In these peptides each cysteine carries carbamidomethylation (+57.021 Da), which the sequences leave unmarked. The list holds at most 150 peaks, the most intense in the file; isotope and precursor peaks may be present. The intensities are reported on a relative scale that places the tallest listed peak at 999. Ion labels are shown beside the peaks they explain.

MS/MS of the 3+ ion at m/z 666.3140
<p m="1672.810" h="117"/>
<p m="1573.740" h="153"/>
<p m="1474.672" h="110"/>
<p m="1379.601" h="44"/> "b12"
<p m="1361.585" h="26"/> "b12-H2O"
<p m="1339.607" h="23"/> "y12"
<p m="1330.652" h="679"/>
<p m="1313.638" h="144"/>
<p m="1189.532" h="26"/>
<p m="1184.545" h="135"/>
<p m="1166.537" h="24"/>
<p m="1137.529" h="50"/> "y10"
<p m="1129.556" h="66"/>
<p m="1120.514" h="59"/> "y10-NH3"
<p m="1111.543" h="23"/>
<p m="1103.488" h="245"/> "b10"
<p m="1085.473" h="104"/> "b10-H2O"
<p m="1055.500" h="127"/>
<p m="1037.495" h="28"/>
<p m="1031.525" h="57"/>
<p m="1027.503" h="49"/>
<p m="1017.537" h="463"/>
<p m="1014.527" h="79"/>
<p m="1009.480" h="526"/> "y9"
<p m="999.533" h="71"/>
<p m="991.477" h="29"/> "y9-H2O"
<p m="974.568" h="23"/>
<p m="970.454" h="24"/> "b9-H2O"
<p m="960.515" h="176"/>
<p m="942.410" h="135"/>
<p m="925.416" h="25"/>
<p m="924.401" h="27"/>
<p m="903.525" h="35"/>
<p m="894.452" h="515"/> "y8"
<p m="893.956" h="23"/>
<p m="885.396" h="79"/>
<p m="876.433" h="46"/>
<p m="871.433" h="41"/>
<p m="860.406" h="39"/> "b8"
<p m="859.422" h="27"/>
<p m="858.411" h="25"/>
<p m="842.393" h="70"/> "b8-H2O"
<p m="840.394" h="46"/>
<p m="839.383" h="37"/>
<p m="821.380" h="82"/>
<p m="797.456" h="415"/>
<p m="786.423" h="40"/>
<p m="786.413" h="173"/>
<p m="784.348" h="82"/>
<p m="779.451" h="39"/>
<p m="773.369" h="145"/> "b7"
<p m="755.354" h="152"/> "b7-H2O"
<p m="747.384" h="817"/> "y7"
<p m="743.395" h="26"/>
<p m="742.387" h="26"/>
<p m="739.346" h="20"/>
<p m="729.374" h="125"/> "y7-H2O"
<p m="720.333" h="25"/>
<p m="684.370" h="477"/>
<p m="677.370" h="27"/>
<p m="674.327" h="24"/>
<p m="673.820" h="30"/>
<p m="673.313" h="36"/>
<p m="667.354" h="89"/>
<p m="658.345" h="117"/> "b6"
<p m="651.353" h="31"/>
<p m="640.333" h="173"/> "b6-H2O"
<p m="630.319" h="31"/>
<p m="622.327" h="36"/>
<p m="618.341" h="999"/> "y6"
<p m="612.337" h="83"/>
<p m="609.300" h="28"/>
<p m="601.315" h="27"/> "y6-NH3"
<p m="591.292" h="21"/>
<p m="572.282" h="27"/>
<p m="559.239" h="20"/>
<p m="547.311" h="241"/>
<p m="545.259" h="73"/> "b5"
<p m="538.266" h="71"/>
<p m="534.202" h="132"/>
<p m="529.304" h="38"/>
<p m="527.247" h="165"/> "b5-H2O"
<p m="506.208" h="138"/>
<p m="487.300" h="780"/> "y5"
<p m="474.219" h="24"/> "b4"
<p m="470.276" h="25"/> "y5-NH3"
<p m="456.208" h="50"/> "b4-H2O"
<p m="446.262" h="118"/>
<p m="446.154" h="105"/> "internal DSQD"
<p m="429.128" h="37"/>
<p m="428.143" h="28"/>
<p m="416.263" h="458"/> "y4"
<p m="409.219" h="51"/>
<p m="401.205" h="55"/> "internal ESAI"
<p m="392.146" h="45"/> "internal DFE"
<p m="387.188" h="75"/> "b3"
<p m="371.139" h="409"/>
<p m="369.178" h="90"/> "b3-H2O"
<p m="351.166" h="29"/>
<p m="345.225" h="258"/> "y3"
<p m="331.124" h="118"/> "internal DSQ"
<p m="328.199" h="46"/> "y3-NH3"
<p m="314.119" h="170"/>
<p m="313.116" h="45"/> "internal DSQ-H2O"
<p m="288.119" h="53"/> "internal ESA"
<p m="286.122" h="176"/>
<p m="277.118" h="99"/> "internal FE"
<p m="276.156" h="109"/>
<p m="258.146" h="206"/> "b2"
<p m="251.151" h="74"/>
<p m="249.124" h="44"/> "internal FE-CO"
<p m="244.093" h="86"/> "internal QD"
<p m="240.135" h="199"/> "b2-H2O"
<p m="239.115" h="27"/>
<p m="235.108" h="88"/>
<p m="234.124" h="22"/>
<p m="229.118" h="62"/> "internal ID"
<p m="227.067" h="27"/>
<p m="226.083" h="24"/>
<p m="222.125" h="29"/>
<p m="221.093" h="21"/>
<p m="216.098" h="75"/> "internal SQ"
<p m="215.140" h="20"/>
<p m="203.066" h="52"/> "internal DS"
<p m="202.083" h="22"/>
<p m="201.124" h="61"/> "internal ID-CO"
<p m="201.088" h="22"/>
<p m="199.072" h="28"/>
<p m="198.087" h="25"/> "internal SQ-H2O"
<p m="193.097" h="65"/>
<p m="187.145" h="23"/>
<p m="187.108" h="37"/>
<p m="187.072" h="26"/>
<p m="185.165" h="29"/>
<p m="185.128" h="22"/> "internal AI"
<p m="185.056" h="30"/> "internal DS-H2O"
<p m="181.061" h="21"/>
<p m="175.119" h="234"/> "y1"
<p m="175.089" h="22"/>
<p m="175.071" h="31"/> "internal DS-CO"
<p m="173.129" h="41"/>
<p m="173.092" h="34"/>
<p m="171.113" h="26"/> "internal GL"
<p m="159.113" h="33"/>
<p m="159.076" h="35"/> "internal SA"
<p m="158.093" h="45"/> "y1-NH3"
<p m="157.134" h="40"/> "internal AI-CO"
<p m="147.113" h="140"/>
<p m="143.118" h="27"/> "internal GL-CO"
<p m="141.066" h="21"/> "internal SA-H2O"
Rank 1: EKESAIDSQDFEMAAGLR, probability 0.99
Molecular formula: C83H133N23O32S; Calculated mass: 1995.9208 Da; Precursor mass error: -0.3 ppm; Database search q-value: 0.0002; From protein: ATP-dependent Clp protease ATP-binding subunit ClpC1 (clpC4, A0ABY3Z1N9); Species: Streptomyces rimosus; Residues whose order the peaks leave open: E1-K2, G16-L17

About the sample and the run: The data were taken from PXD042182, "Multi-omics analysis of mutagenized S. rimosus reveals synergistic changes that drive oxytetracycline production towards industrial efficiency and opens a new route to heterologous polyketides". Sample from Streptomyces rimosus subsp. rimosus. The sample: material: cells. enzyme=trypsin. Instrument for these spectra: Q Exactive HF. The peak lists were processed by MaxQuant, which moves fragments of known charge to their 1+ m/z.